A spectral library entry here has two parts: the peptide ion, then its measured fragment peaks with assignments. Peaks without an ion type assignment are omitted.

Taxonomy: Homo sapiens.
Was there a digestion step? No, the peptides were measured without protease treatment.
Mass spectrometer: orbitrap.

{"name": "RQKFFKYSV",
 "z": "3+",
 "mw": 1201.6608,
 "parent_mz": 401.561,
 "mass_to_charge": [120.08, 136.08, 205.12, 251.10, 268.14, 271.66, 276.17, 285.17, 396.24, 413.26, 439.24, 496.28, 532.34, 543.30, 560.33, 679.41, 707.40, 835.50, 980.55, 1057.60, 1085.60],
 "intensity": [100, 60, 11, 8, 14, 11, 14, 18, 17, 36, 12, 9, 53, 14, 25, 31, 17, 24, 35, 8, 12],
 "label": ["F immonium", "Y immonium", "y2", "int. YS", "b2-NH3", "b4-H2O^2", "int. KF", "b2", "b3-NH3", "b3", "int. FKY", "y4", "a4", "b8^2", "b4", "a5", "b5", "b6", "b7-H2O", "a8", "b8"]}
Estimated confidence: confident, 99%

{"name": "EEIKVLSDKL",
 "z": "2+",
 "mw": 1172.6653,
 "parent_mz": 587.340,
 "mass_to_charge": [132.10, 231.10, 241.08, 242.19, 259.09, 260.20, 313.15, 331.16, 341.26, 444.25, 462.26, 575.34, 581.33, 599.34, 656.40, 674.41, 694.42, 784.50, 802.51, 915.59],
 "intensity": [18, 81, 40, 45, 100, 39, 21, 42, 18, 18, 40, 36, 60, 34, 22, 46, 20, 25, 72, 18],
 "label": ["y1", "a2", "b2-H2O", "y2-H2O", "b2", "y2", "int. SDK-H2O", "int. SDK", "int. IKV", "y4-H2O", "y4", "y5", "b5-H2O", "b5", "y6-H2O", "y6", "b6-H2O", "y7-H2O", "y7", "y8"]}
Estimated confidence: confident, 99%

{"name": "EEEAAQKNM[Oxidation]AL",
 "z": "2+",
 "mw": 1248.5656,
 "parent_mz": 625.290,
 "mass_to_charge": [132.10, 200.10, 201.09, 203.14, 231.10, 241.08, 259.09, 262.09, 333.12, 370.13, 388.14, 441.16, 512.20, 528.32, 592.31, 703.35, 720.37, 791.41, 862.45, 882.40, 1029.43],
 "intensity": [19, 12, 25, 12, 70, 100, 53, 23, 13, 67, 16, 37, 13, 21, 34, 15, 13, 23, 16, 29, 15],
 "label": ["y1", "int. AQ", "int. EA", "y2", "a2", "b2-H2O", "b2", "int. NM[Oxidation]", "int. NM[Oxidation]A", "b3-H2O", "b3", "b4-H2O", "b5-H2O", "y5-CH4SO", "y5", "y6-NH3", "y6", "y7", "y8", "b8-H2O", "b9-H2O"]}
Estimated confidence: confident, 99%